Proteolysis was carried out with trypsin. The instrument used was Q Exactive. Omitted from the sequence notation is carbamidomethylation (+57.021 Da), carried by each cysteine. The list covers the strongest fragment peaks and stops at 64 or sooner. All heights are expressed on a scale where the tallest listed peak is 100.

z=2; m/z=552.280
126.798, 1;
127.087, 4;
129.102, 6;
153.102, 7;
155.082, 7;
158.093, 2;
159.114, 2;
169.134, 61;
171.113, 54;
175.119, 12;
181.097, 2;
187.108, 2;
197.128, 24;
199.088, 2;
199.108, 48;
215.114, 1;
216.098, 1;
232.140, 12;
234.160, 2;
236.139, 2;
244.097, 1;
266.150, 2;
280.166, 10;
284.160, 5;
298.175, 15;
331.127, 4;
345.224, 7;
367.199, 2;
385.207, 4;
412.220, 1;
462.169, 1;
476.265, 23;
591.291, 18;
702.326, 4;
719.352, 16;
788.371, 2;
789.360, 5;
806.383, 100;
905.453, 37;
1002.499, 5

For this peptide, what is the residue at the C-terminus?
Arginine, symbol R.

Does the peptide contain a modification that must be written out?
No, none to report.

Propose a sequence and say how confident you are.
TPVSQDMLGR
Posterior probability: 99%

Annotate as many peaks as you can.
* 158.093 = y(1)-NH3
* 159.114 = int. VS-CO
* 169.134 = int. PV-CO
* 171.113 = a(2)
* 175.119 = y(1)
* 181.097 = b(2)-H2O
* 187.108 = int. VS
* 197.128 = int. PV
* 199.108 = b(2)
* 215.114 = y(2)-NH3
* 216.098 = int. SQ
* 232.140 = y(2)
* 266.150 = int. PVS-H2O
* 280.166 = b(3)-H2O
* 284.160 = int. PVS
* 298.175 = b(3)
* 331.127 = int. SQD
* 345.224 = y(3)
* 367.199 = b(4)-H2O
* 385.207 = b(4)
* 412.220 = int. PVSQ
* 462.169 = int. SQDM
* 476.265 = y(4)
* 591.291 = y(5)
* 702.326 = y(6)-NH3
* 719.352 = y(6)
* 788.371 = y(7)-H2O
* 789.360 = y(7)-NH3
* 806.383 = y(7)
* 905.453 = y(8)
* 1002.499 = y(9)

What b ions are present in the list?
b2, b3 and b4.

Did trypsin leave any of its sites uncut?
The peptide contains none.

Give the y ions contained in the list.
y1, y2, y3, y4, y5, y6, y7, y8 and y9.

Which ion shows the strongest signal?
That's y(7) at m/z 806.383, in other words the last 7 residues (SQDMLGR), charge 1+.